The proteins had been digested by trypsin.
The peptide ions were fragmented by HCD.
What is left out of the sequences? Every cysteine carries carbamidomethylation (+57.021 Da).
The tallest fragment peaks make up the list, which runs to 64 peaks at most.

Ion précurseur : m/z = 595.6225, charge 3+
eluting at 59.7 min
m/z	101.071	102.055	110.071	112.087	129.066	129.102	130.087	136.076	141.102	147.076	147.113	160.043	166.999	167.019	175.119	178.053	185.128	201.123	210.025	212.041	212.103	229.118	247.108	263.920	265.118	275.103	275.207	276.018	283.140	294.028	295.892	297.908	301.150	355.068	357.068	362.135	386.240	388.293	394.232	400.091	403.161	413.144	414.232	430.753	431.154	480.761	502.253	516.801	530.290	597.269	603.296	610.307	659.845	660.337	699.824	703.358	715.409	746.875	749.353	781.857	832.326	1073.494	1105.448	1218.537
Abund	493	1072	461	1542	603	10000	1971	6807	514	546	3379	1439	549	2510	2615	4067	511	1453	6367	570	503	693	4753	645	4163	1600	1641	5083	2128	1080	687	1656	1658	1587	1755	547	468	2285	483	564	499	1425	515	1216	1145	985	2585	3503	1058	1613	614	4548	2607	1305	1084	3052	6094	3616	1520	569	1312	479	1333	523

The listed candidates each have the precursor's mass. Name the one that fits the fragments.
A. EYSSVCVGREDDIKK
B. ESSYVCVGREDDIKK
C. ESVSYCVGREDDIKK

Candidate A. Matched b and y ions stand at 9 for A, 7 for B and 6 for C.

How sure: 99%
Matched peaks: {"a1": 102.055, "immonium R-NH3": 112.087, "y1-H2O": 129.102, "y1-NH3": 130.087, "immonium Y": 136.076, "y1": 147.113, "a2": 265.118, "b2-H2O": 275.103, "y2": 275.207, "b3-H2O": 362.135, "y3": 388.293, "y8²⁺": 480.761, "y9²⁺": 530.290, "y10²⁺": 610.307, "y11²⁺": 659.845, "y12²⁺": 703.358, "y13²⁺": 746.875}